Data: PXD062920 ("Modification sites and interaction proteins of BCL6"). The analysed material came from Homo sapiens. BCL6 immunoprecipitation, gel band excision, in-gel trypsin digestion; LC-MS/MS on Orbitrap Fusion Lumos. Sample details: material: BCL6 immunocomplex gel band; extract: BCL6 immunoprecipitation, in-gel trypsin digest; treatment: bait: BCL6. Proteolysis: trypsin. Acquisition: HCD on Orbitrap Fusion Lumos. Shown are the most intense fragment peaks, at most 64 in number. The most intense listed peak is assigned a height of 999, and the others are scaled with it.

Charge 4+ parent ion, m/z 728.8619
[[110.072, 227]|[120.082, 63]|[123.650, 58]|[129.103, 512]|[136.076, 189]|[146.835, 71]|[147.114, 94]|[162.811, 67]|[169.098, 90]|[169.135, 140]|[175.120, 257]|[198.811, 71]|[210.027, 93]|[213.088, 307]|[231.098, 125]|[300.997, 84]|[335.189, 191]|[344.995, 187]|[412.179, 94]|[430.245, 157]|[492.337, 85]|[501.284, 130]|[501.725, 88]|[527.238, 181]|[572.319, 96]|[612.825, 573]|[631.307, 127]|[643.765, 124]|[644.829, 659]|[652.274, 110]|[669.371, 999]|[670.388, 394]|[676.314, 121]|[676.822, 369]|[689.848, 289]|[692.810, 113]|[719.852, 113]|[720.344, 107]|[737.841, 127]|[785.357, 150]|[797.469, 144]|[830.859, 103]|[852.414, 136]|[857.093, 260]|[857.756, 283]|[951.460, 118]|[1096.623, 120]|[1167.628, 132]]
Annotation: y1 +R 175.120, y4 +PSA 430.245, y5 +A 501.284, y6 +A 572.319, y7 +P 669.371, y7^2+ 335.189, y8 +K 797.469, y11 +EGL 1096.623, y24^3+ 857.093, b2 +ET 231.098, b2-H2O 213.088, immonium H 110.072, immonium Y 136.076
Peptide: ETIPEEARSDMHYSVAEGLKPAAPSAR, probability 90%
Calculated monoisotopic mass: 2911.4134 Da; Backbone bonds with an ion: 9 of 26; Protein match: B-cell lymphoma 6 protein (BCL6, P41182); Species: Homo sapiens; Precursor neutral mass: 2911.418 Da